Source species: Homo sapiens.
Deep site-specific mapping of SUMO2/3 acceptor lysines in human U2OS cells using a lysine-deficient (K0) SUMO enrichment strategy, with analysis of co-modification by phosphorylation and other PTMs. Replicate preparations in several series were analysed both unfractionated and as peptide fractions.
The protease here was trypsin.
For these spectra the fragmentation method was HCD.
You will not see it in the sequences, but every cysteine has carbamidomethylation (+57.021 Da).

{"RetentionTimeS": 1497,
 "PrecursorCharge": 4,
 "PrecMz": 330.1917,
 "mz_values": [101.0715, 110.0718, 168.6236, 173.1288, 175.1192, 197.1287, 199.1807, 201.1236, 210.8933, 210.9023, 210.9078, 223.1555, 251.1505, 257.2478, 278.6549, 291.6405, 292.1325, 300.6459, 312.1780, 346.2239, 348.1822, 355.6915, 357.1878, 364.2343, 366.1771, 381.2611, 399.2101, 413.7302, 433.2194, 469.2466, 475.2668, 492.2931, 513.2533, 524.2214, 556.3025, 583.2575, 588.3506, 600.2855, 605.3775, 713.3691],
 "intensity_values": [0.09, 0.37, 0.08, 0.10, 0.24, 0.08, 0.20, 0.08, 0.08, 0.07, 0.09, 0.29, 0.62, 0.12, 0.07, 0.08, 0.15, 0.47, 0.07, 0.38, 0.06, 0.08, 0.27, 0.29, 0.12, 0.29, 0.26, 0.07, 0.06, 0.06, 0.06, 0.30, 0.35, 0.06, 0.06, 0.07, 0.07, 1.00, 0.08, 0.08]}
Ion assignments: imm(Q) at 101.0715, imm(H) at 110.0718, int. LS-CO at 173.1288, y(1) at 175.1192, int. LS at 201.1236, a(2) at 223.1555, b(2) at 251.1505, y(5)-H2O++ at 291.6405, y(5)-NH3++ at 292.1325, y(5)++ at 300.6459, y(2) at 312.1780, b(3)-H2O at 346.2239, y(6)-H2O++ at 348.1822, y(6)++ at 357.1878, b(3) at 364.2343, y(3) at 399.2101, y(7)++ at 413.7302, y(8)-NH3++ at 469.2466, b(4)-NH3 at 475.2668, b(4) at 492.2931, y(4) at 513.2533, y(5)-NH3 at 583.2575, b(5)-NH3 at 588.3506, y(5) at 600.2855, b(5) at 605.3775, y(6) at 713.3691
Best hit: HLLQLLSNSHR
Probability correct: 99%
Elemental formula: C57H96N20O16 | Theoretical neutral mass: 1316.7313 Da | Precursor mass error: +4.8 ppm | Share of listed intensity explained: 80% | Bonds covered: 9 of 10 | From protein: FERM domain-containing protein 6 (FRMD6, Q96NE9) | Neutral mass: 1316.738 Da | Residues whose order the peaks leave open: H1-L2